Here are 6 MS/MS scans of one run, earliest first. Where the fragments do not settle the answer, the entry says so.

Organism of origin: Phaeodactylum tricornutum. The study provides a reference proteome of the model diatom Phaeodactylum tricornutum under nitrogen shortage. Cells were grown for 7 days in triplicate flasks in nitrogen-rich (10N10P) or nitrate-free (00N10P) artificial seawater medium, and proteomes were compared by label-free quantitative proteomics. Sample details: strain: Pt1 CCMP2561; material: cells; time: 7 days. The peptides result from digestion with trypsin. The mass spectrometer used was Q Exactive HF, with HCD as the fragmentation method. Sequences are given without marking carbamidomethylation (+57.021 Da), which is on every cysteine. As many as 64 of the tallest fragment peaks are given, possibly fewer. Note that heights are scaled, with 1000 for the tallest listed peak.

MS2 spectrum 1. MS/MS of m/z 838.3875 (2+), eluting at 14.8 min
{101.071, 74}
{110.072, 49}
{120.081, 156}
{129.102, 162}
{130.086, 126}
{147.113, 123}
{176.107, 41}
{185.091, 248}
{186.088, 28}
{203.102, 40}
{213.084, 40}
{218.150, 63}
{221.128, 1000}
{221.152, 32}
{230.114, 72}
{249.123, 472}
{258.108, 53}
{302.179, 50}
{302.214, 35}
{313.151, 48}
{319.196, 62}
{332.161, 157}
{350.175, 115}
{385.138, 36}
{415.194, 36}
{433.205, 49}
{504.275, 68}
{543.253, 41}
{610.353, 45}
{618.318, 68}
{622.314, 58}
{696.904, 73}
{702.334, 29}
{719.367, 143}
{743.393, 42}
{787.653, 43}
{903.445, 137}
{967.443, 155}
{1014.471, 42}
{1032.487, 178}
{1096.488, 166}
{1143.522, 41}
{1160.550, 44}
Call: TFTTQETM(ox)TNANTAK via the M+1 peak
Estimated confidence: almost certain
Marked peaks: 221.128 [a2]; 249.123 [b2]; 185.091 [int. TT-H2O]; 1032.487 [y10-CH4SO]; 1096.488 [y10]; 129.102 [y1-H2O]; 332.161 [b3-H2O]; 120.081 [Imm-F]; 967.443 [y9]; 719.367 [y7]; 903.445 [y9-CH4SO]; 130.086 [y1-NH3]; 147.113 [y1]; 350.175 [b3]; 101.071 [Imm-Q]; 230.114 [int. TQ]; 618.318 [y6]; 504.275 [y5]; 218.150 [y2]; 319.196 [y3]; 258.108 [int. QE]; 433.205 [b4-H2O]; 1160.550 [y11-CH4SO]; 203.102 [int. TT]; 702.334 [y7-NH3]; 186.088 [int. NA]

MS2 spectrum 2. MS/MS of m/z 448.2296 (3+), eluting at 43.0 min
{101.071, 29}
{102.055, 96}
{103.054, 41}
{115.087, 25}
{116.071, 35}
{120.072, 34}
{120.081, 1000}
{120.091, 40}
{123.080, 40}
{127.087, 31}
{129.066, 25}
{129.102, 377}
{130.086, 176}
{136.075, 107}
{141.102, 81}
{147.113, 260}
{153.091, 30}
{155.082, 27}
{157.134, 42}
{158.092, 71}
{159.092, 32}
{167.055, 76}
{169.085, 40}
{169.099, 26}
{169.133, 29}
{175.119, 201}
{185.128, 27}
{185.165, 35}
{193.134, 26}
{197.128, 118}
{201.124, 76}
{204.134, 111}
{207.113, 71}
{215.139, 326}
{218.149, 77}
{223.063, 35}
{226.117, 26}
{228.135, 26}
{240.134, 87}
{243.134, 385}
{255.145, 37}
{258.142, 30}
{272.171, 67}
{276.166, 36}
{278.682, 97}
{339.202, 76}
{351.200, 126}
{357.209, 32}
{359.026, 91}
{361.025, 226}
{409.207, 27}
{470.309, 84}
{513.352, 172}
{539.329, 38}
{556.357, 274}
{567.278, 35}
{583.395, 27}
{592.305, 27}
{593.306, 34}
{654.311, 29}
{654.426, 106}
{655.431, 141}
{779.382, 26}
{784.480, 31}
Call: EKVPSFSTDFGK via the M+1 peak
Estimated confidence: almost certain
Marked peaks: 120.081 [Imm-F]; 129.102 [y1-H2O]; 147.113 [y1]; 130.086 [y1-NH3]; 351.200 [y3]; 204.134 [y2]; 102.055 [a1]; 240.134 [b2-H2O]; 339.202 [b3-H2O]; 567.278 [y5]; 357.209 [b3]; 258.142 [b2]; 654.311 [y6]

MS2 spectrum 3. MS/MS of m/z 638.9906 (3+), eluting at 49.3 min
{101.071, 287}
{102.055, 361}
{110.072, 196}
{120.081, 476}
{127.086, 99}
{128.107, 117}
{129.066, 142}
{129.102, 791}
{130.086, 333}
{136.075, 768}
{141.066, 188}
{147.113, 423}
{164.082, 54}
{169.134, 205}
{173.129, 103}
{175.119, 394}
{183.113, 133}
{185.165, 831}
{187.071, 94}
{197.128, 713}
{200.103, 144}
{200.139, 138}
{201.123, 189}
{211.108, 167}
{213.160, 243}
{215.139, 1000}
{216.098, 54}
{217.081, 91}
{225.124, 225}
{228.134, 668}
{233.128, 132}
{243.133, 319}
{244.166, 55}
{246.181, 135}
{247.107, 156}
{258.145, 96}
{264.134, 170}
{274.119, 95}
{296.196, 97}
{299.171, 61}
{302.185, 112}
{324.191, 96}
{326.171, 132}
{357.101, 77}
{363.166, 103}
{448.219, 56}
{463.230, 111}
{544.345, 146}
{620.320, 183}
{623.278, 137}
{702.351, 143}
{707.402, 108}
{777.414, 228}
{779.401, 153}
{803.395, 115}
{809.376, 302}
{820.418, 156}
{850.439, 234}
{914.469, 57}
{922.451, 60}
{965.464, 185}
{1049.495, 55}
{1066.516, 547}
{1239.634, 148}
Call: ELEFKEDGQEYAQVVK via the M+3 peak
Estimated confidence: more likely than not
Marked peaks: 215.139 [a2]; 129.102 [y1-H2O]; 136.075 [Imm-Y]; 120.081 [Imm-F]; 147.113 [y1]; 102.055 [a1]; 130.086 [y1-NH3]; 243.133 [b2]; 101.071 [Imm-Q]; 225.124 [b2-H2O]; 544.345 [y5]; 246.181 [y2]; 707.402 [y6]; 363.166 [int. YAQ]; 173.129 [y3²⁺]; 299.171 [int. AQV]

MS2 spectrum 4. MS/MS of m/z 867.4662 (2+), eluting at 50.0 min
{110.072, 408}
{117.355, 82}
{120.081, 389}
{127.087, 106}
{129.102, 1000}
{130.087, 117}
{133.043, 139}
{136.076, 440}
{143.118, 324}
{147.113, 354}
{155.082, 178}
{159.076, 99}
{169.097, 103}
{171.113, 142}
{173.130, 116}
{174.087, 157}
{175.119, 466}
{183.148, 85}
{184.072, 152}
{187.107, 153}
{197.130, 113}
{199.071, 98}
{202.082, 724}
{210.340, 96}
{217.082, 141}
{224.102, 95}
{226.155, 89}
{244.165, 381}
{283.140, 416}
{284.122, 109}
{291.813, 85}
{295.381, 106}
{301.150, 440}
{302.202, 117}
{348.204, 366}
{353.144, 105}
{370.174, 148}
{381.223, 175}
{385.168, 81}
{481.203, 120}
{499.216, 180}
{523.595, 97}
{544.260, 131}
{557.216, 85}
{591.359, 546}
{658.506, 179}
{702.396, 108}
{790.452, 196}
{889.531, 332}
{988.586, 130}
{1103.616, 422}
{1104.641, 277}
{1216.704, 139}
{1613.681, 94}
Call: NSVSEIDVVAQPLHPK via the M+1 peak
Estimated confidence: almost certain
Marked peaks: 129.102 [y1-H2O]; 202.082 [b2]; 591.359 [y5]; 301.150 [b3]; 1103.616 [y10]; 283.140 [b3-H2O]; 110.072 [Imm-H]; 244.165 [y2]; 348.204 [int. PLH]; 147.113 [y1]; 889.531 [y8]; 143.118 [int. VA-CO]; 790.452 [y7]; 499.216 [b5-H2O]; 381.223 [y3]; 174.087 [a2]; 187.107 [int. SV]; 184.072 [b2-H2O]; 370.174 [b4-H2O]; 171.113 [int. VA]; 217.082 [int. SE]; 1216.704 [y11]; 988.586 [y9]; 130.087 [y1-NH3]; 284.122 [b3-NH3]; 702.396 [y6-NH3]; 169.097 [int. SV-H2O]; 199.071 [int. SE-H2O]; 226.155 [y2-H2O]

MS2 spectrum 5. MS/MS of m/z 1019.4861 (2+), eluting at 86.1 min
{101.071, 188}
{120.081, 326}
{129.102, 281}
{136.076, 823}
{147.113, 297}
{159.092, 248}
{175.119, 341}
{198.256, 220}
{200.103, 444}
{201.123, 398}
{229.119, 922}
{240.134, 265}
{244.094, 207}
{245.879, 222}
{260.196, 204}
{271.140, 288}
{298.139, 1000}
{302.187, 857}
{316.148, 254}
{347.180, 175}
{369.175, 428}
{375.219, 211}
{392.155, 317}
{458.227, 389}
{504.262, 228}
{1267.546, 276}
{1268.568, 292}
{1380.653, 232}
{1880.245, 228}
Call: DLSAAQAIDFDEGTVEDLK via the M+1 peak
Estimated confidence: almost certain
Marked peaks: 298.139 [b3-H2O]; 229.119 [b2]; 200.103 [int. AQ]; 369.175 [b4-H2O]; 201.123 [a2]; 458.227 [b5]; 120.081 [Imm-F]; 147.113 [y1]; 271.140 [int. AAQ]; 129.102 [y1-H2O]; 1267.546 [y11]; 316.148 [b3]; 1380.653 [y12]; 504.262 [y4]; 375.219 [y3]; 260.196 [y2]; 101.071 [Imm-Q]

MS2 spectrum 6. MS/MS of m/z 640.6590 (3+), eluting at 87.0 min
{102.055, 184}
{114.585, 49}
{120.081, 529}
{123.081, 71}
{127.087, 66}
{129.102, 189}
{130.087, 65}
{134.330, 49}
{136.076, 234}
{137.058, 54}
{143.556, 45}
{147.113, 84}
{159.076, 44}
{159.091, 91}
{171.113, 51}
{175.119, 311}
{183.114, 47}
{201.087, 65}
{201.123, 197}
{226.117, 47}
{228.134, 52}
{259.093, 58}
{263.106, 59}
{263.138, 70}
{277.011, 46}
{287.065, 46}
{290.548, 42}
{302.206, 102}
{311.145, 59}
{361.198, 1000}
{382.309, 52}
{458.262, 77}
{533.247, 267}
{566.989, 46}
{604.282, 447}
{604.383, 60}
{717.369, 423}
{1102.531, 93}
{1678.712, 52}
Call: DKITDISAEEVLAGDWR via the M+2 peak
Estimated confidence: highly likely
Marked peaks: 361.198 [y2]; 604.282 [y5]; 717.369 [y6]; 175.119 [y1]; 533.247 [y4]; 201.123 [int. IS]; 102.055 [Imm-E]; 1102.531 [b10]; 159.091 [Imm-W]; 458.262 [b4]; 201.087 [int. AE]; 259.093 [int. EE]; 226.117 [b2-H2O]; 183.114 [int. IS-H2O]; 159.076 [int. SA]